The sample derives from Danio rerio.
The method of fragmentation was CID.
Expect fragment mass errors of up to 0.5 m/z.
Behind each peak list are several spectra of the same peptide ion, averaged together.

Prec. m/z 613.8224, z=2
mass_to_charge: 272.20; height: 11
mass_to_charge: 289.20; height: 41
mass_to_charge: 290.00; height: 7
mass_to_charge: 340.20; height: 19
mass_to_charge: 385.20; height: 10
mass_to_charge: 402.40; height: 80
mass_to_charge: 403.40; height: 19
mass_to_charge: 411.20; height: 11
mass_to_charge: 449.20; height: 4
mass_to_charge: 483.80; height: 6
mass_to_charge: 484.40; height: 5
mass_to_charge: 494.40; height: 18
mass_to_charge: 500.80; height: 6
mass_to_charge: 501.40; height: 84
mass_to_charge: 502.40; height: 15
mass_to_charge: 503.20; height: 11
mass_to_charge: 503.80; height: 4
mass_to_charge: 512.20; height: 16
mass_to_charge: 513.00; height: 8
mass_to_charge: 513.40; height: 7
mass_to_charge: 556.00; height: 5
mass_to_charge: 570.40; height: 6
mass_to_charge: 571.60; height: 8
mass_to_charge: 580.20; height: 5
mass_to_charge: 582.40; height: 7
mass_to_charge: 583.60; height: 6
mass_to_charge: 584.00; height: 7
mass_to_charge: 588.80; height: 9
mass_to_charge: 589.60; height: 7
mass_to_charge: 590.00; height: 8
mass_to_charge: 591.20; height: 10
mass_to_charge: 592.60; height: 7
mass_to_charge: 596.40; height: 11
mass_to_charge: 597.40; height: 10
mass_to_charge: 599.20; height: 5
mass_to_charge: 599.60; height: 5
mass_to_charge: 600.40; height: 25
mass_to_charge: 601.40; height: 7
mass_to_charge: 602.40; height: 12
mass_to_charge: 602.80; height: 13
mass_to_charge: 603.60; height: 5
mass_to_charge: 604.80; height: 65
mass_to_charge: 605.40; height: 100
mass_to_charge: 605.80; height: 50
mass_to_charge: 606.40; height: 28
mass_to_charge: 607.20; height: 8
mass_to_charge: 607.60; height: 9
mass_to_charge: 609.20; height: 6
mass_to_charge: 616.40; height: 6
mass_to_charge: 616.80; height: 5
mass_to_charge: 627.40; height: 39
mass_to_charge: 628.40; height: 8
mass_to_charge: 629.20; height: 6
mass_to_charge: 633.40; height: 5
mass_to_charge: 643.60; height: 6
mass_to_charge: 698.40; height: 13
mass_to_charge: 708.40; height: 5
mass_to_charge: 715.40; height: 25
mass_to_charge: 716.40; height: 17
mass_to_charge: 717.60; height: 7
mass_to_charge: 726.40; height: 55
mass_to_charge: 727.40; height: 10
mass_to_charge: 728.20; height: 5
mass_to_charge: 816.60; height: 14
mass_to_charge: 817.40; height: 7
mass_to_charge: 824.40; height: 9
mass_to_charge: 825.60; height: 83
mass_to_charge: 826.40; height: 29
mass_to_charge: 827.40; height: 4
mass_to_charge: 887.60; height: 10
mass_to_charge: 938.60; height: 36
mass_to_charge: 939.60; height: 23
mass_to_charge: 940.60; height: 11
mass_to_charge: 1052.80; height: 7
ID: Q(pyro)DIATDVVLNR
Confidence: 99%
PTMs: cyclisation to pyroglutamate on Q1 | Theoretical neutral mass: 1225.6303 Da | Intensity explained: 62%
Peak labels: 272.20 y2-17; 289.20 y2; 340.20 b3; 385.20 y3-17; 402.40 y3; 403.40 y3 isotope; 411.20 b4; 494.40 b5-18; 501.40 y4; 502.40 y4 isotope; 512.20 b5; 600.40 y5; 601.40 y5 isotope; 604.80 prec-18(2+); 609.20 b6-18; 627.40 b6; 628.40 b6 isotope; 698.40 y6-17 or a7; 708.40 b7-18; 715.40 y6; 726.40 b7; 727.40 b7 isotope; 816.60 y7; 817.40 y7 isotope; 825.60 b8; 826.40 b8 isotope; 887.60 y8; 938.60 b9; 939.60 b9 isotope